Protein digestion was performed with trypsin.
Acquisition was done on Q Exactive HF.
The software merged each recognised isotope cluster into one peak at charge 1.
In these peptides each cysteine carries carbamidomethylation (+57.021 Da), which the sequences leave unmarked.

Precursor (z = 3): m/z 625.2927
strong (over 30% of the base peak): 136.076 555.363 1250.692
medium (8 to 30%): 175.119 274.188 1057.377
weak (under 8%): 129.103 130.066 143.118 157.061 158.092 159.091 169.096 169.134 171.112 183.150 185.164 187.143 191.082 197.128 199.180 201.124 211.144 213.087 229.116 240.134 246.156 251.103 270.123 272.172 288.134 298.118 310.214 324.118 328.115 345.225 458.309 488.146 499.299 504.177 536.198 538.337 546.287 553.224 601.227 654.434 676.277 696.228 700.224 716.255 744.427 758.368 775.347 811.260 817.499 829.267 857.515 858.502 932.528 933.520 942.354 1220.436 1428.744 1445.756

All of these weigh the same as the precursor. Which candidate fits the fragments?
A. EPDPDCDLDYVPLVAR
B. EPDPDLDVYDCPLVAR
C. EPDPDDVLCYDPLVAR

Select A (EPDPDCDLDYVPLVAR). b and y ions with a match: 12 for A, 5 for B and 5 for C.

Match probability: 0.99
Matched peaks: immonium Y = 136.076 | int(VA-CO) = 143.118 | y1-NH3 = 158.092 | int(VP-CO) = 169.134 | int(VA) = 171.112 | y1 = 175.119 | int(PL-CO) = 183.150 | int(VP) = 197.128 | int(PL) = 211.144 | int(PD) = 213.087 | y2 = 246.156 | int(VPL) = 310.214 | b3-H2O = 324.118 | int(DPD) = 328.115 | y3 = 345.225 | y4 = 458.309 | int(DPDC) = 488.146 | int(DCDL) = 504.177 | b5-H2O = 536.198 | y5-NH3 = 538.337 | y5 = 555.363 | int(PDCDL) = 601.227 | y6 = 654.434 | b6-H2O = 696.228 | int(PDPDCD) = 700.224 | int(PDCDLD) = 716.255 | y13-NH3^2+ = 758.368 | b7-H2O = 811.260 | y7 = 817.499 | b7 = 829.267 | y8 = 932.528 | b8 = 942.354 | b9 = 1057.377 | b10 = 1220.436